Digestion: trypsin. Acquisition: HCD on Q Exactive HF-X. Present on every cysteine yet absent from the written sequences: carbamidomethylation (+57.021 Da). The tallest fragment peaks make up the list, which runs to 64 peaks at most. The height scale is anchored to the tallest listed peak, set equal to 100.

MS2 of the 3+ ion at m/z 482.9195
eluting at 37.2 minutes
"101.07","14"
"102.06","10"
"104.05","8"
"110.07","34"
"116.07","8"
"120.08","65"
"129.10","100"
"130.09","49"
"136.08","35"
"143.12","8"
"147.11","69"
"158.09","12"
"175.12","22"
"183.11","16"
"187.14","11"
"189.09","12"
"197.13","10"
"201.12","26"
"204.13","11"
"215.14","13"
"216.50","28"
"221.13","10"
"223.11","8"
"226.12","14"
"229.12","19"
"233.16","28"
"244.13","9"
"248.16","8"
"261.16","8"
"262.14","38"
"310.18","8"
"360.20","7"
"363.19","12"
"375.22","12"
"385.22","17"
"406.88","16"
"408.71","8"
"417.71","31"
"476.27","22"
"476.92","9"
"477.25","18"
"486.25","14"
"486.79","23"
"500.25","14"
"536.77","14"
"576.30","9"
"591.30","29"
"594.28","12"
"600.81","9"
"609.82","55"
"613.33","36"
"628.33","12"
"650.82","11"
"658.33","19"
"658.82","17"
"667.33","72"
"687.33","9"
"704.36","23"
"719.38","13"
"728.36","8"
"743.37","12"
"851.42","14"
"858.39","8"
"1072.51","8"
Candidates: {"LDLRDDKDTIDK": 0.99}
Monoisotopic mass: 1445.7362 Da
Mass error: +0.3 ppm
Share of listed intensity explained: 62%
Bond coverage: 9 of 11
Precursor neutral mass: 1445.737 Da
Stretches of unproven order: L3-D5
Labelled peaks:
* 129.10 = y1-H2O
* 667.33 = y11^2
* 147.11 = y1
* 609.82 = y10^2
* 130.09 = y1-NH3
* 262.14 = y2
* 613.33 = b5
* 417.71 = y7^2
* 591.30 = y5
* 201.12 = a2
* 476.27 = y4
* 658.33 = y11-H2O^2
* 229.12 = b2
* 477.25 = precursor-NH3^3
* 385.22 = int(DLR)
* 658.82 = y11-NH3^2
* 406.88 = y10^3
* 536.77 = b9^2
* 500.25 = int(DLRD)
* 486.25 = b8^2
* 215.14 = int(TI)
* 719.38 = y6
* 375.22 = y3
* 187.14 = int(TI-CO)
* 650.82 = b11^2
* 197.13 = int(TI-H2O)
* 600.81 = y10-H2O^2
* 244.13 = y2-H2O
* 476.92 = precursor-H2O^3
* 1072.51 = b9
* 408.71 = y7-H2O^2
* 728.36 = b6
* 360.20 = y6^2